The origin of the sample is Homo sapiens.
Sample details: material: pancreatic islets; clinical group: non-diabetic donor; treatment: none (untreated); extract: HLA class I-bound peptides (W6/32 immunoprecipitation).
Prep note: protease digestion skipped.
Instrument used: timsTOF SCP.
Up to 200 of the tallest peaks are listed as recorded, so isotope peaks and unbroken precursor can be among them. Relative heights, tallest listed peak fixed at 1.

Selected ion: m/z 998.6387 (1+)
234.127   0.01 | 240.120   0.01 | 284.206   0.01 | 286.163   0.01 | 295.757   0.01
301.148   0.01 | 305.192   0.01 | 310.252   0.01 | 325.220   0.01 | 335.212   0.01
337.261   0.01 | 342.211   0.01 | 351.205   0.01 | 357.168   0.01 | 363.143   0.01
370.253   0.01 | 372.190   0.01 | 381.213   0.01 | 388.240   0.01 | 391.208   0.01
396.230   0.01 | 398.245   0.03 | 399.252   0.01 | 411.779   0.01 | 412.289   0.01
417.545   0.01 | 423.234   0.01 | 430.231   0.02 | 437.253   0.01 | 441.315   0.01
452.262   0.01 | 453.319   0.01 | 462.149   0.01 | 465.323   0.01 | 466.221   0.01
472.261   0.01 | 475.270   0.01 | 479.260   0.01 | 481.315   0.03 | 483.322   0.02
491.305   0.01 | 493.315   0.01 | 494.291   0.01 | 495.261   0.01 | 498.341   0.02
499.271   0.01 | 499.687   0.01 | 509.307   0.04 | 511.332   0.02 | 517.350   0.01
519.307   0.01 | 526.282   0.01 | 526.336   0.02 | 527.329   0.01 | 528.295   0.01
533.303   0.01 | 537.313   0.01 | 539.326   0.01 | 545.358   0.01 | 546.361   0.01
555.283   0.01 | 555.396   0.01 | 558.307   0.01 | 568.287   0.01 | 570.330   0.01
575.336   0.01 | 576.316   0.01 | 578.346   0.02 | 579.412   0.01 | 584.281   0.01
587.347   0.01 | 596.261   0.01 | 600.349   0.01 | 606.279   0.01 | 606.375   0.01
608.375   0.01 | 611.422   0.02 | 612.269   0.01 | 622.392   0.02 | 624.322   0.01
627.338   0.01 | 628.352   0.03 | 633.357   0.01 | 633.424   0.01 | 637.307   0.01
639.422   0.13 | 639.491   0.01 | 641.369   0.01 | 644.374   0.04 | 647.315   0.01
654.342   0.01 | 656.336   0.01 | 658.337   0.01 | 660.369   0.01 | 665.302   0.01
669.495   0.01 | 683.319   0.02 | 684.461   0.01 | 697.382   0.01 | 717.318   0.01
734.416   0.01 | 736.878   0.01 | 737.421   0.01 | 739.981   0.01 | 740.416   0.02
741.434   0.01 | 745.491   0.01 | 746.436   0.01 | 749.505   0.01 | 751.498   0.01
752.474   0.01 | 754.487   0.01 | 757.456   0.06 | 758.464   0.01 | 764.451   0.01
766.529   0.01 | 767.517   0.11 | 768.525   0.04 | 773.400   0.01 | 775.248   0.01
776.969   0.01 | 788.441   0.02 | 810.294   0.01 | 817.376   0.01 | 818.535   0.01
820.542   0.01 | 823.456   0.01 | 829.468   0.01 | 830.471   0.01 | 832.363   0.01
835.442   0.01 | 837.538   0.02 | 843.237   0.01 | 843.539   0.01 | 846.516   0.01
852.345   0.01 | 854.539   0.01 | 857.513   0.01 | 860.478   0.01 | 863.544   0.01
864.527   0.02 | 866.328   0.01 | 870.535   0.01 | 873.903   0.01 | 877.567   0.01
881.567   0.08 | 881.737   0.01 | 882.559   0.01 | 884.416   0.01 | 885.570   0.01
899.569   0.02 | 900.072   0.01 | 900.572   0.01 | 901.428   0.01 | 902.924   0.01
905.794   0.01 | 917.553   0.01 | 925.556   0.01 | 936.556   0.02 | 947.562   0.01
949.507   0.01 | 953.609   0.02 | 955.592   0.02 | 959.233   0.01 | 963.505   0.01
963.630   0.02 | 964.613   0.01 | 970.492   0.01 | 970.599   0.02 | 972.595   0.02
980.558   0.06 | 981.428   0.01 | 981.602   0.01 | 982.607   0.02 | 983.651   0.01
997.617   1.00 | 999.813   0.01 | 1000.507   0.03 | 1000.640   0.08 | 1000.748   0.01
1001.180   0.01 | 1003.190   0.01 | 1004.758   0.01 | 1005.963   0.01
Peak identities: y5+ at 587.35, y6+ at 644.37, y7+ at 757.46, y8+ at 870.54, b4+ at 412.29, b5+ at 526.34, b6+ at 639.42, b7+ at 767.52, b8+ at 881.57, y3-H2O+ at 342.21, y5-NH3+ at 570.33, y6-NH3+ at 627.34, b5-NH3+ at 509.31, b6-NH3+ at 622.39, b7-H2O+ at 749.51, b8-H2O+ at 863.54, b8-NH3+ at 864.53, a5+ at 498.34, a6+ at 611.42, prec-NH3+ at 981.60, int(LLGN) at 398.25, int(LLGN) 13C at 399.25, y7+ 13C at 758.46, b7+ 13C at 768.53, b8+ 13C at 882.56
Leading candidate: KLLGNIKNV - 0.99
Elemental formula: C45H83N13O12; Monoisotopic mass: 997.6284 Da; Precursor mass error: +3.0 ppm; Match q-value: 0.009; Species: Homo sapiens; Measured neutral mass: 997.631 Da